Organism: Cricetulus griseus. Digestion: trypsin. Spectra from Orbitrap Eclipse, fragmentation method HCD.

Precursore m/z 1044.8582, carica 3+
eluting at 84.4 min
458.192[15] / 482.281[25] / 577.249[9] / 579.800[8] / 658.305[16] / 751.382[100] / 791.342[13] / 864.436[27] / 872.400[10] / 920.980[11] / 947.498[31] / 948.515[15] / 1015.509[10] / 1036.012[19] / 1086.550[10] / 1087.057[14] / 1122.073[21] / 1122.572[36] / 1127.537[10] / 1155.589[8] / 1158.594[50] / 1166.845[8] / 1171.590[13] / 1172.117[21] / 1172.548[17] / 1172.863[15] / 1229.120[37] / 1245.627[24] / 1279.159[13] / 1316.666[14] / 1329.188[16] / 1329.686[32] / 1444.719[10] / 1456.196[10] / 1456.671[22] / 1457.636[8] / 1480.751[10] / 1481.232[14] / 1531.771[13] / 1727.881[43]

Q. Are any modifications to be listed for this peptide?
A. Modifications to report: none.

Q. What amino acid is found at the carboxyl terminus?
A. R, that is, arginine.

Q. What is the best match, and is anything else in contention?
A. ATSSETVDVATTELPVSQASPNPVPGDGLHR [0.90]

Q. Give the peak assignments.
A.
mz,ion
482.28,y4
751.38,y7
947.50,y9
1158.59,y11
579.80,y11++
1245.63,y12
1316.67,y13
1444.72,y14
1531.77,y15
1727.88,y17
864.44,y17++
920.98,y18++
1036.01,y20++
1086.55,y21++
1122.07,y22++
1171.59,y23++
1229.12,y24++
1329.19,y26++
1480.75,y29++
577.25,b6
791.34,b8
458.19,b5-H2O
658.31,b7-H2O
872.40,b9-H2O
1087.06,y21++ isotope
1122.57,y22++ isotope
1329.69,y26++ isotope

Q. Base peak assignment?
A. Ion: y7. m/z: 751.382. Corresponds to the last 7 residues (PGDGLHR), charge 1+.